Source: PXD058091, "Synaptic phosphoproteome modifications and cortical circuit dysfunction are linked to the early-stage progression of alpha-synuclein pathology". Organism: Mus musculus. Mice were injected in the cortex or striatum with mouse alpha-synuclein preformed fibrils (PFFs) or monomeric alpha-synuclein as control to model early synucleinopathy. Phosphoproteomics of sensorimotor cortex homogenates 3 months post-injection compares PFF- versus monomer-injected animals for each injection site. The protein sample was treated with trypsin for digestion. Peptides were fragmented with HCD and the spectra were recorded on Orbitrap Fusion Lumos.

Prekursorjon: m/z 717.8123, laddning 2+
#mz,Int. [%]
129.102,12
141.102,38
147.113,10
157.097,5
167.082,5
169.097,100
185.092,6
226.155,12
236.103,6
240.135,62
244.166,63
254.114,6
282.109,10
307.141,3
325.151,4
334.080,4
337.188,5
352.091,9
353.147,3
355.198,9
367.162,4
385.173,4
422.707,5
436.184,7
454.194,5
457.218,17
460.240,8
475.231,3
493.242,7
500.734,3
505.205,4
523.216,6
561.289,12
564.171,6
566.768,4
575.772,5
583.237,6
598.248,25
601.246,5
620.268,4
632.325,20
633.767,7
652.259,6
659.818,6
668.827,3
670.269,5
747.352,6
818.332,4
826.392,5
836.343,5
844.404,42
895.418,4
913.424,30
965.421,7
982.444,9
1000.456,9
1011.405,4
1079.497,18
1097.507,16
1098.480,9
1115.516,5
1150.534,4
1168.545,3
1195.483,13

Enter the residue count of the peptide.
Residues: 14.

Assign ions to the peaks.
147.11 y1 +K; 244.17 y2 +P; 460.24 y4 +SE; 561.29 y5 +T; 632.33 y6 +A; 747.35 y7 +D; 844.40 y8 +P; 422.71 y8^2; 1011.41 y9 +S[Phospho]; 1195.48 y11 +PS; 598.25 y11^2; 633.77 y12^2 +A; 169.10 b2 +PA; 240.14 b3 +A; 337.19 b4 +P; 129.10 y1-18; 226.16 y2-18; 355.20 y3-18; 826.39 y8-18; 913.42 y9-98; 457.22 y9-98^2; 1000.46 y10-98; 500.73 y10-98^2; 1097.51 y11-98; 1168.55 y12-98; 493.24 b6-98; 141.10 a2; 668.83 parent-98^2; 157.10 int. PS-28; 167.08 int. PS-18; 185.09 int. PS; 334.08 int. PSS[Phospho]-18; 352.09 int. PSS[Phospho]; 385.17 int. PDAT; 564.17 int. PSS[Phospho]PD; 601.25 int. PDATSE

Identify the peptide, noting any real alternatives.
PAAPSS[Phospho]PDATSEPK
Match probability: 99%

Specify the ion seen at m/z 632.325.
The identity of the m/z 632.325 peak is y6: the last 6 residues (ATSEPK), charge 1+.

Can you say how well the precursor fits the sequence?
The error is +1.7 ppm, given a calculated m/z of 717.8111.

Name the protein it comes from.
Cell cycle exit and neuronal differentiation protein 1 (Cend1, Q9JKC6), residues 85 to 98.